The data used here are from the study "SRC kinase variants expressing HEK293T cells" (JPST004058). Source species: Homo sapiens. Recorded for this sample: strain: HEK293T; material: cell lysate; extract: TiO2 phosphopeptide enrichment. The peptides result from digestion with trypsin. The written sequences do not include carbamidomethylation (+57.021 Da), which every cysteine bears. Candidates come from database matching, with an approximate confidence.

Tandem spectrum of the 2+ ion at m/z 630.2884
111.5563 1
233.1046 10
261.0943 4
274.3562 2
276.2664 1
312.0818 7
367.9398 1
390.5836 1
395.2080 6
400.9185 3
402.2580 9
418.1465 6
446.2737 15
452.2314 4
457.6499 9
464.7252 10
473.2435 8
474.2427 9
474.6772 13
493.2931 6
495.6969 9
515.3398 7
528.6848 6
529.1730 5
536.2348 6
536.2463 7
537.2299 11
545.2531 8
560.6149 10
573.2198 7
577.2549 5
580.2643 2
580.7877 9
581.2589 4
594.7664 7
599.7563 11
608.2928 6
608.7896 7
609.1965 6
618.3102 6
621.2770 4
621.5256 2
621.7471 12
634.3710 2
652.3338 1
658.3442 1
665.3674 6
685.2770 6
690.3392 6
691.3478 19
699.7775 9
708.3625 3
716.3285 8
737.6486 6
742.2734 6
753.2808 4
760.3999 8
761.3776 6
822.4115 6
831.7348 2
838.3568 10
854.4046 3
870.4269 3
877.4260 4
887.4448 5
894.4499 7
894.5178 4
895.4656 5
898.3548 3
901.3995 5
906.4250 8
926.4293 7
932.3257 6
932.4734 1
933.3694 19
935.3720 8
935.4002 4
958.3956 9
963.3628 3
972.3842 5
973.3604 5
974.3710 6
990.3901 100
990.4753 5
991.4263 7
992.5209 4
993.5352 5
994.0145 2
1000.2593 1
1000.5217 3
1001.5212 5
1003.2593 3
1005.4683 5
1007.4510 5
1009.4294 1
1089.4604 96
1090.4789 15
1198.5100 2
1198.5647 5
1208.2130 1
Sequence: AVVGY[Phospho]EDGTIR
Reliability: 0.99
PTMs: phosphorylation on Y5 | Formula: C51H83N14O21P | Calculated mass: 1258.5595 Da | Explained intensity: 34% | Cleavages seen: 6 of 10 | Species: Homo sapiens | Stretches of unproven order: E6-D7, G8-R11
Annotated peaks: y4 = 446.2737 | y8^2 = 495.6969 | y10^2 = 594.7664 | parent-H2O^2 = 621.2770 | y6 = 690.3392 | y7 = 933.3694 | y8-NH3 = 973.3604 | y8-NH3 13C = 974.3710 | y8 = 990.3901 | y9 = 1089.4604